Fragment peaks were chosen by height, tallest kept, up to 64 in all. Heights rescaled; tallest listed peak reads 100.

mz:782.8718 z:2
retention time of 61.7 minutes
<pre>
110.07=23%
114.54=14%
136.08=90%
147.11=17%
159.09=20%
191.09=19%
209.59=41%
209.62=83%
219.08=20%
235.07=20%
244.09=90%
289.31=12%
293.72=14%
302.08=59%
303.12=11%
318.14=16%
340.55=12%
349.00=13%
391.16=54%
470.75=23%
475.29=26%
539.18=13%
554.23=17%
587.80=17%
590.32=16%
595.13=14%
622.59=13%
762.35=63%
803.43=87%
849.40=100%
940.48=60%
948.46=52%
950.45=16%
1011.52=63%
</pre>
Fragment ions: 136.08 Y immonium, 244.09 b2, 803.43 y7, 1011.52 y9, 940.48 y8, 391.16 b3, 470.75 y8 2+, 110.07 H immonium, 587.80 y10 2+, 554.23 b4
Top candidate: DQFYAHGEIESIR - 0.90
Molecular formula: C69H101N19O23; Share of listed intensity explained: 43%; Observed mass: 1563.729 Da

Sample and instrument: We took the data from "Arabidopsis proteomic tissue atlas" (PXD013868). The sample was taken from Arabidopsis thaliana. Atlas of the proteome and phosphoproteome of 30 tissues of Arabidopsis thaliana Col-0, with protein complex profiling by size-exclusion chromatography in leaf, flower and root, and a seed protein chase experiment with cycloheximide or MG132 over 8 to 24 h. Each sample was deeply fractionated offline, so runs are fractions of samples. The sample: strain: Columbia-0; genotype: wild type. The sample was digested using trypsin. Acquired on Q Exactive HF with HCD.